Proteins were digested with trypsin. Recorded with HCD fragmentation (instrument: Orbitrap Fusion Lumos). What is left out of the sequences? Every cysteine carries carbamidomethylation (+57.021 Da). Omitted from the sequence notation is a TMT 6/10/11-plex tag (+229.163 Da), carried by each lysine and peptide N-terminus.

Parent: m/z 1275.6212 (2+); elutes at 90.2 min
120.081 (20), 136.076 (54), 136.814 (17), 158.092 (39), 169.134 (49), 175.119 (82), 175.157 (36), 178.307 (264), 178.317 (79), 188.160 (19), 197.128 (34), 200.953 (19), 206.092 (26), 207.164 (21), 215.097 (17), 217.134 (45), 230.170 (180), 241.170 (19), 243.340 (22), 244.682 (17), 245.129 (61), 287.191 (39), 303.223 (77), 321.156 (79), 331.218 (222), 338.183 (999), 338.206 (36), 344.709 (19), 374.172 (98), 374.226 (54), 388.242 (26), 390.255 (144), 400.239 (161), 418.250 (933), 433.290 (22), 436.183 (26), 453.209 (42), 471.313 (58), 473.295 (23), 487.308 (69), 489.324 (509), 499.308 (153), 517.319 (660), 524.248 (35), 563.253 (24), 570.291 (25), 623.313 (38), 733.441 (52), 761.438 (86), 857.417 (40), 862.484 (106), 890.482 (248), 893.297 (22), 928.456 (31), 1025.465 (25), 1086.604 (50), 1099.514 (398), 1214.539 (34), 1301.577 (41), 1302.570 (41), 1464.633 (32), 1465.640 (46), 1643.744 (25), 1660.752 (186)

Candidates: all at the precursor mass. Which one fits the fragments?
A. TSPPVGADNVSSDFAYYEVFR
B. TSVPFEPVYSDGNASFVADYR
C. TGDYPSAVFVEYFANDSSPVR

The answer is B, TSVPFEPVYSDGNASFVADYR. b and y ions that find a matching peak: 3 for A, 18 for B and 3 for C.

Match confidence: very strong, 99%
Fragment matches: y2 = 338.183; b2 = 418.250; b3 = 517.319; a3 = 489.324; y10 = 1099.514; b6 = 890.482; b1 = 331.218; y15 = 1660.752; tag ion = 230.170; b2-H2O = 400.239; b3-H2O = 499.308; a2 = 390.255; a6 = 862.484; internal-PFE = 374.172; b5 = 761.438; y1 = 175.119; y2-NH3 = 321.156; a1 = 303.223; internal-PF = 245.129; immonium Y = 136.076; a5 = 733.441; b8 = 1086.604; internal-VP-CO = 169.134; y13 13C = 1465.640; internal-PF-CO = 217.134; y3 = 453.209; y12 13C = 1302.570; y12 = 1301.577; y7 = 857.417; y1-NH3 = 158.092; y5 = 623.313; y4 = 524.248; y11 = 1214.539; internal-VP = 197.128; y13 = 1464.633; y8 = 928.456; y3-NH3 = 436.183; internal-PFEPV = 570.291; y15-NH3 = 1643.744; y9-NH3 = 1025.465; immonium F = 120.081